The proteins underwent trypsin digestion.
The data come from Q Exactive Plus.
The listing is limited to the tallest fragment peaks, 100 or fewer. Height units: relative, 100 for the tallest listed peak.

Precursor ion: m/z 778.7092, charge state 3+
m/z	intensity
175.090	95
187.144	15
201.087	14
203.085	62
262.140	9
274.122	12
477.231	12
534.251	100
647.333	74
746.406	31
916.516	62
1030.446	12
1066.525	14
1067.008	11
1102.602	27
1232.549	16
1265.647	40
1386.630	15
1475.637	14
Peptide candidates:
#1 AMAEETGEHLYWGLVLGSQDK	0.99
Peptide ends: one end was not made by the enzyme; Residues the ladder does not order: A1-M2, E4-L10, S18-Q19, D20-K21
Fragment ions:
534.251 y5
175.090 a2
647.333 y6
916.516 y9
203.085 b2
1265.647 y11
746.406 y7
1102.602 y10
1232.549 b11
1475.637 b13
201.087 internal AE
1066.525 y19^2
477.231 y4
274.122 b3
262.140 y2